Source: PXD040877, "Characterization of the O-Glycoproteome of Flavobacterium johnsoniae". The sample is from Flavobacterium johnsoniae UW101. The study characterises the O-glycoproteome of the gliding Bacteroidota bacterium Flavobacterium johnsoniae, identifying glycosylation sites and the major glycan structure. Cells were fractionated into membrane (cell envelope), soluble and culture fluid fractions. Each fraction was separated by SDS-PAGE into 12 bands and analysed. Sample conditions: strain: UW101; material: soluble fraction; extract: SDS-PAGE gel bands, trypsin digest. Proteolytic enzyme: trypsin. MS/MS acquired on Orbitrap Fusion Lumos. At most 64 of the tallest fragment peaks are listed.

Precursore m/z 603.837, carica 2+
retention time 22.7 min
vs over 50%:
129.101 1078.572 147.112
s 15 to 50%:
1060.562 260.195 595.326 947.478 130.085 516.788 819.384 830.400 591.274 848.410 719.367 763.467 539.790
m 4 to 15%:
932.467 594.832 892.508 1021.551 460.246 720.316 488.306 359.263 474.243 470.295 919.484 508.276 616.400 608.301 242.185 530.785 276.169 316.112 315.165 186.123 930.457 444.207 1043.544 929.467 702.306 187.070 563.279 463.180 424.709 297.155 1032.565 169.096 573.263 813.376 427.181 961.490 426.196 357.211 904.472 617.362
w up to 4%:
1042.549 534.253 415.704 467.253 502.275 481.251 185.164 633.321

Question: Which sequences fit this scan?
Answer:
1. KGEEFKEVLK	99%

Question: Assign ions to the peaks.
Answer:
m/z 147.112: y1+
m/z 260.195: y2+
m/z 359.263: y3+
m/z 488.306: y4+
m/z 616.400: y5+
m/z 763.467: y6+
m/z 892.508: y7+
m/z 1021.551: y8+
m/z 1078.572: y9+
m/z 539.790: y9++
m/z 186.123: b2+
m/z 315.165: b3+
m/z 444.207: b4+
m/z 591.274: b5+
m/z 719.367: b6+
m/z 848.410: b7+
m/z 424.709: b7++
m/z 947.478: b8+
m/z 474.243: b8++
m/z 1060.562: b9+
m/z 530.785: b9++
m/z 129.101: y1-H2O+
m/z 130.085: y1-NH3+
m/z 242.185: y2-H2O+
m/z 470.295: y4-H2O+
m/z 502.275: y8-H2O++
m/z 169.096: b2-NH3+
m/z 297.155: b3-H2O+
m/z 426.196: b4-H2O+
m/z 427.181: b4-NH3+
m/z 573.263: b5-H2O+
m/z 830.400: b7-H2O+
m/z 415.704: b7-H2O++
m/z 929.467: b8-H2O+
m/z 930.457: b8-NH3+
m/z 1042.549: b9-H2O+
m/z 1043.544: b9-NH3+
m/z 563.279: a5+
m/z 919.484: a8+
m/z 1032.565: a9+
m/z 594.832: precursor-H2O++
m/z 595.326: precursor-NH3++
m/z 187.070: int. GE
m/z 276.169: int. FK
m/z 316.112: int. GEE
m/z 357.211: int. KEV
m/z 463.180: int. GEEF
m/z 534.253: int. EEFK